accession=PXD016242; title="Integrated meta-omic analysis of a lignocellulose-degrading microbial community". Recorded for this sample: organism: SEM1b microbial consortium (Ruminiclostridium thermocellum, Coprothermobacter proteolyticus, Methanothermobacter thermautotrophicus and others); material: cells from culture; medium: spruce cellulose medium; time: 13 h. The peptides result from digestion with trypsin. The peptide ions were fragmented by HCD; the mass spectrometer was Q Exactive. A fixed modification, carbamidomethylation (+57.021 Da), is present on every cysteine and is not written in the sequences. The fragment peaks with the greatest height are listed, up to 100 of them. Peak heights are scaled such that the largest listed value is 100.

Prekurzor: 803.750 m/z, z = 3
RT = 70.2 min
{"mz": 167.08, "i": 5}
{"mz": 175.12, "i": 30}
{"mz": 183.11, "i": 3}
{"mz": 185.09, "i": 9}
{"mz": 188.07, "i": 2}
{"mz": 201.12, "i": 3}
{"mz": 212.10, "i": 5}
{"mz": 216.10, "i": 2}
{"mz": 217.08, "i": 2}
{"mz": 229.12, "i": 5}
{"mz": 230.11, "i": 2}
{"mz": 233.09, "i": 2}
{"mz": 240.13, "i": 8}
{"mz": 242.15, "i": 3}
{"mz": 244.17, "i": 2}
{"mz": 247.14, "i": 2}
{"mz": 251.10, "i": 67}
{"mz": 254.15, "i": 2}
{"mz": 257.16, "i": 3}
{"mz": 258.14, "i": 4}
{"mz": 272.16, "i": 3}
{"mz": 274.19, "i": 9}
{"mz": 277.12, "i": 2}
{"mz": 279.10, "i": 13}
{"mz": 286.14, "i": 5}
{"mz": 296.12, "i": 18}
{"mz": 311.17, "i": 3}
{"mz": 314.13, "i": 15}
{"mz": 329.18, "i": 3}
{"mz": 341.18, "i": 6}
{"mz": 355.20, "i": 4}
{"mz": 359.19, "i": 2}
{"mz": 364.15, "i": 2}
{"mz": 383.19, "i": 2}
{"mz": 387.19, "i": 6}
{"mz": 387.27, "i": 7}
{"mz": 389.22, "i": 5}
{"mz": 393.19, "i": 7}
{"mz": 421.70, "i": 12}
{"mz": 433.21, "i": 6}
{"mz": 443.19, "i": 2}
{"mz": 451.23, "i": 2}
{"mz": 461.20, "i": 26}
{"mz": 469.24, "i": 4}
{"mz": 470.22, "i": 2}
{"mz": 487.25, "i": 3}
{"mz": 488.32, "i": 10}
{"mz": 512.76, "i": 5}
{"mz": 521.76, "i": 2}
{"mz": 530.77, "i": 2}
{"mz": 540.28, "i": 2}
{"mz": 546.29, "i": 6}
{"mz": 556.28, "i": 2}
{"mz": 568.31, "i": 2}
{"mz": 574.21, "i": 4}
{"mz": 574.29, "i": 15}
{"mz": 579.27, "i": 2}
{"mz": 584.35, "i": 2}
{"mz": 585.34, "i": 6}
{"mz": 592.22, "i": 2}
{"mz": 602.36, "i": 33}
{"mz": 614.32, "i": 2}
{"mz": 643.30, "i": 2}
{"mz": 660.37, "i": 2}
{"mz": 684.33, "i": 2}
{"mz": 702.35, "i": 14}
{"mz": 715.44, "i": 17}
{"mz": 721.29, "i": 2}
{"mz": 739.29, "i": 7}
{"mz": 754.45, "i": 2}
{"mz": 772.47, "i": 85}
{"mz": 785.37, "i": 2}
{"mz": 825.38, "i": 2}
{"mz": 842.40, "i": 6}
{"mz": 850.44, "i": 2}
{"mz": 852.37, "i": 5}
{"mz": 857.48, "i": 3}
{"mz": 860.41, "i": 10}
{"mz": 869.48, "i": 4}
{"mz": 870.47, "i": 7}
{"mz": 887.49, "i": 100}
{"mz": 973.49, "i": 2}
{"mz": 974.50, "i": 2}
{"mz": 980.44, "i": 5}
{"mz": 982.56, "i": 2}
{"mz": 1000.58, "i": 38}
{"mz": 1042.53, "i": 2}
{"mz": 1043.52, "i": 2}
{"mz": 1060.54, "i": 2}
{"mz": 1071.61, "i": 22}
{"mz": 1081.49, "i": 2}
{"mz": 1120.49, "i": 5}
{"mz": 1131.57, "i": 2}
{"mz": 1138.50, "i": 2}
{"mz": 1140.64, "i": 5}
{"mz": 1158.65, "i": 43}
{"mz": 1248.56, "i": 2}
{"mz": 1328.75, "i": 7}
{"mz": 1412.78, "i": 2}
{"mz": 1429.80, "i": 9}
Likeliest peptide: DYPSEFIQTGISAIDGLNTLVR (0.99)
Modifications: none; Chemical formula: C107H169N27O36; Calculated mass: 2408.2224 Da; Backbone bonds with an ion: 18 of 21; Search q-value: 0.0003; Measured neutral mass: 2408.228 Da; Residues whose order the peaks leave open: D1-Y2, P3-E5
Ion assignments: int(PS-H2O) = 167.08, y1 = 175.12, int(IS-H2O) = 183.11, int(PS) = 185.09, int(IS) = 201.12, int(QT-H2O) = 212.10, int(NT) = 216.10, int(SE) = 217.08, int(ID) = 229.12, int(QT) = 230.11, int(GIS-H2O) = 240.13, int(IQ) = 242.15, a2 = 251.10, int(TGI-H2O) = 254.15, y2-NH3 = 257.16, int(GIS) = 258.14, int(TGI) = 272.16, y2 = 274.19, int(EF) = 277.12, b2 = 279.10, int(IDG) = 286.14, int(PSE-H2O) = 296.12, int(LNT-H2O) = 311.17, int(PSE) = 314.13, int(LNT) = 329.18, int(TGIS) = 359.19, int(SEF) = 364.15, int(SAID) = 387.19, y3 = 387.27, int(FIQ) = 389.22, int(PSEF) = 461.20, y4 = 488.32, b5-H2O = 574.21, int(PSEFI) = 574.29, y5-H2O = 584.35, y5-NH3 = 585.34, b5 = 592.22, y5 = 602.36, int(PSEFIQ) = 702.35, y6 = 715.44, b6-H2O = 721.29, b6 = 739.29, y7-H2O = 754.45, y7 = 772.47, b7 = 852.37, y8-H2O = 869.48, y8-NH3 = 870.47, y8 = 887.49, b8 = 980.44, y9-H2O = 982.56, y9 = 1000.58, y10 = 1071.61, b9 = 1081.49, b10-H2O = 1120.49, b10 = 1138.50, y11-H2O = 1140.64, y11 = 1158.65, y13 = 1328.75, y14-NH3 = 1412.78, y14 = 1429.80